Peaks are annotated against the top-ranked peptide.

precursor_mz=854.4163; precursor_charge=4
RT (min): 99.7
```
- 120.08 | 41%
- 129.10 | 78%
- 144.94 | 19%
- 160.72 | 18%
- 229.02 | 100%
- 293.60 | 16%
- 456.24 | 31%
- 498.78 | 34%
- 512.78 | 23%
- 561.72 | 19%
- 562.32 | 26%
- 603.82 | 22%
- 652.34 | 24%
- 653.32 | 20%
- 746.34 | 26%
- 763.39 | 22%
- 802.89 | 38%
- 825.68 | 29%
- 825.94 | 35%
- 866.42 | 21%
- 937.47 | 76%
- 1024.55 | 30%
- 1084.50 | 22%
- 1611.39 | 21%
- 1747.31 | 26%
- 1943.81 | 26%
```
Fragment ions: y10 937.47 | imm F 120.08 | b14(2+) 802.89 | y17(2+) 825.94 | b13(2+) 746.34 | y7 652.34
Likeliest peptide: KRSDAEEVDFAGWLC(+57.02)STIGLNQPSTPTHAAGV
Confidence in the match: 60%
Close rivals: none
Precursor neutral mass: 3413.636 Da

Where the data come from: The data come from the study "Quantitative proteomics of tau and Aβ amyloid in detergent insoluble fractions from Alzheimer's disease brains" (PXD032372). Sample origin: Homo sapiens. Recorded for this sample: material: frontal cortex; clinical group: Alzheimer's disease. Digestion of the proteins employed Lys-N. The instrument was Orbitrap Eclipse, and the fragmentation method was HCD.